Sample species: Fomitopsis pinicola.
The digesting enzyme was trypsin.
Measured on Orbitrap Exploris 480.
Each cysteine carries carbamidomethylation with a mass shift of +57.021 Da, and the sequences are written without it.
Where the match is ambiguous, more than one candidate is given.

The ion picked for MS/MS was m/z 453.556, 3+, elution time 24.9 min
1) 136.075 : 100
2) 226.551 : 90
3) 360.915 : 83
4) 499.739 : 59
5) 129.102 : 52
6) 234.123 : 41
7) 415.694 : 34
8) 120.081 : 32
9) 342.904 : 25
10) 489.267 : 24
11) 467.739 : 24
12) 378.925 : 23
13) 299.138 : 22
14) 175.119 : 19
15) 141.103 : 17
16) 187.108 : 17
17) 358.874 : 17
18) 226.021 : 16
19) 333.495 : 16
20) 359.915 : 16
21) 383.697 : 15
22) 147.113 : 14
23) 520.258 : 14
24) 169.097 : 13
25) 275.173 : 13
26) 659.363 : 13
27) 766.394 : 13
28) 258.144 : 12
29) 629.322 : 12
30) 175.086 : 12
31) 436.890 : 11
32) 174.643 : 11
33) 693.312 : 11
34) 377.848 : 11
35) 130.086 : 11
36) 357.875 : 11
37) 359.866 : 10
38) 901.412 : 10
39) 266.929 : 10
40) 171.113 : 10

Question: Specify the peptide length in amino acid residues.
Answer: Its length is 11 residues.

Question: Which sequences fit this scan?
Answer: NFVPAHEM[+15.9949]IER
Reliability: 99%

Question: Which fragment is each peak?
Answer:
y8^2 499.739
a2 234.123
y6^2 415.694
imm. F 120.081
y8-CH4SO^2 467.739
y1 175.119
y8^3 333.495
y6-CH4SO^2 383.697
y5-CH4SO 629.322
y7 901.412